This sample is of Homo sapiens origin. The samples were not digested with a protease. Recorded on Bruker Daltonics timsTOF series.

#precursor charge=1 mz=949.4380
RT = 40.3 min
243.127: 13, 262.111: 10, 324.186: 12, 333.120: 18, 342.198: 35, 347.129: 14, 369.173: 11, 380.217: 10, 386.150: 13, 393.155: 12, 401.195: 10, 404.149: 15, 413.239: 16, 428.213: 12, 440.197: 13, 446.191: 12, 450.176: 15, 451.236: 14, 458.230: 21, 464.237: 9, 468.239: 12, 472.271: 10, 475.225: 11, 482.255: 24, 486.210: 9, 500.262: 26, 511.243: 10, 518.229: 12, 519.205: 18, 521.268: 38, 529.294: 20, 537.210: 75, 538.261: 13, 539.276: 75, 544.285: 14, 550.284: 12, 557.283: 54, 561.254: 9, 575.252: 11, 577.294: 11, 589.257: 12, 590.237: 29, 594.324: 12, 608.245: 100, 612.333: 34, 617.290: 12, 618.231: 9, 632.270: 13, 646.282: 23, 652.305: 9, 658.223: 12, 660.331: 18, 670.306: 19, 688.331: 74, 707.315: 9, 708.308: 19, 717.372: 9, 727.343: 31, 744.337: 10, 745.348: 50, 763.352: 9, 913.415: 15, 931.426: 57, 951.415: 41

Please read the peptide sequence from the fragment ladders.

Precursor m/z 949.4380, charge 1+, neutral mass 948.431 Da.

Reading the y ions from the C-terminus, with water plus a proton (19.018) as the start:
y2 262.111: +243.093 = a mass that would fit D + Q, or E + N, or G + W
y3 393.155: +131.044 = M
y4 450.176: +57.021 = G
y5 537.210: +87.034 = S
y6 608.245: +71.035 = A
y7 707.315: +99.070 = V
Final y -> MH+: 242.12 = a mass that would fit E + L/I, or K + N

The b series is read from the N-terminus and starts from a proton (1.007):
b2 243.127: +242.120 = a mass that would fit E + L/I, or K + N, or N + Q
b3 342.198: +99.071 = V
b4 413.239: +71.041 = A
b5 500.262: +87.023 = S
b6 557.283: +57.021 = G
b7 688.331: +131.048 = M
b8 745.348: +57.017 = G
Step from the final b ion to the whole peptide (MH+ - H2O): 186.08 = W

Reading, N- to C-terminus: [gap 242.120]VASGMGW (unresolved stretches are given as masses).

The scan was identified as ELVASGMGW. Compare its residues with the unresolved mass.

242.120 = EL (calculated 242.127)
The whole peptide comes to 948.438 Da, against 948.431 measured.

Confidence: 0.99
Peak labels: 608.245 [y(6)], 537.210 [y(5)], 539.276 [b(6)-H2O], 688.331 [b(7)], 931.426 [parent-H2O], 557.283 [b(6)], 745.348 [b(8)], 342.198 [b(3)], 727.343 [b(8)-H2O], 590.237 [y(6)-H2O], 500.262 [b(5)], 482.255 [b(5)-H2O], 529.294 [a(6)], 670.306 [b(7)-H2O], 333.120 [int. SGMG], 519.205 [y(5)-H2O], 660.331 [a(7)], 413.239 [b(4)], 450.176 [y(4)], 347.129 [int. ASGM], 243.127 [b(2)], 393.155 [y(3)], 262.111 [y(2)], 472.271 [a(5)], 707.315 [y(7)]